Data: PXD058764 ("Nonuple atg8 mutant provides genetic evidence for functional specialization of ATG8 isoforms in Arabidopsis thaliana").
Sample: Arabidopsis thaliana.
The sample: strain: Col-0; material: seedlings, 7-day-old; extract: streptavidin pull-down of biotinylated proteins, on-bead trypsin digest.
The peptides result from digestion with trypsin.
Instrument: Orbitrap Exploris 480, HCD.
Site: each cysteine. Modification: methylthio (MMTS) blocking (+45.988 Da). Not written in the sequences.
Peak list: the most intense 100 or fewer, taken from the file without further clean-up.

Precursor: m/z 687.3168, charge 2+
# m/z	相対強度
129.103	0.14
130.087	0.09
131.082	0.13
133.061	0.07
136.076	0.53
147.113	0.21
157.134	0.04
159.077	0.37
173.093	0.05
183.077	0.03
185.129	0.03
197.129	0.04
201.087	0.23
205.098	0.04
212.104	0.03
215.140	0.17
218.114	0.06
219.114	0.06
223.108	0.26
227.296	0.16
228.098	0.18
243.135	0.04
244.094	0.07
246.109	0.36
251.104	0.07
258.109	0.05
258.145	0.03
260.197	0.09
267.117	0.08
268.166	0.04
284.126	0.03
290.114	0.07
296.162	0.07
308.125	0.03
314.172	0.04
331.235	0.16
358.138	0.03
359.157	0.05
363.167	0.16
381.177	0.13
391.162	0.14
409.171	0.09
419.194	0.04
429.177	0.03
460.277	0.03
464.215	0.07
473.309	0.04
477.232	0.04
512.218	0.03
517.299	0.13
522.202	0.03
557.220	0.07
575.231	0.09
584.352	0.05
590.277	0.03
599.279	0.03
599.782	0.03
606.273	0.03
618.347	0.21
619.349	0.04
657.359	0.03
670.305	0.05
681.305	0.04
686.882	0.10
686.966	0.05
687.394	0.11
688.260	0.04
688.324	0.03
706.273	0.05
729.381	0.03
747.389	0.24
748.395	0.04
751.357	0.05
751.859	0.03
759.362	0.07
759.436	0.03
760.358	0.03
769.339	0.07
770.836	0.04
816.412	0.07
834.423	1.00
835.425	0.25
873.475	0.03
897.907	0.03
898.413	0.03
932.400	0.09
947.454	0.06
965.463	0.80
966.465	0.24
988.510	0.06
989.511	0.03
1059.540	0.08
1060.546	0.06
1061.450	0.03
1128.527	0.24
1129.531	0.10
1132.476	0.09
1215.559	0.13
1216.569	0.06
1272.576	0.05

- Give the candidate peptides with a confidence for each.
  TGSYMSETGEAIK
Assignment confidence: 99%
Other candidates: none

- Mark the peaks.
  834.42: y8; 965.46: y9; 136.08: Imm-Y; 159.08: b2; 246.11: b3; 223.11: internal SY-28; 835.43: y8 isotope; 1128.53: y10; 747.39: y7; 966.47: y9 isotope; 201.09: internal EA; 618.35: y6; 147.11: y1; 228.10: b3-18; 331.24: y3; 391.16: b4-18; 129.10: y1-18; 381.18: a4; 517.30: y5; 131.08: a2; 1215.56: y11; 1129.53: y10 isotope; 260.20: y2; 130.09: y1-17; 409.17: b4; 290.11: internal GSY-18; 251.10: internal SY; 816.41: y8-18; 296.16: internal EAI-18; 947.45: y9-18; 1216.57: y11 isotope; 218.11: a3; 173.09: internal EA-28; 1272.58: y12; 359.16: internal TGEA; 258.11: internal GEA; 619.35: y6 isotope; 748.40: y7 isotope; 157.13: internal AI-28; 314.17: internal EAI; 183.08: internal EA-18; 599.28: y11-18^2; 729.38: y7-18; 308.13: internal GSY; 599.78: y11-18^2 isotope; 460.28: y4; 522.20: b5-18; 185.13: internal AI

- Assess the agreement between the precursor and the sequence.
  Error in ppm: +0.7 (calculated m/z 687.3163).

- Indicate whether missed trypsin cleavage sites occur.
  None.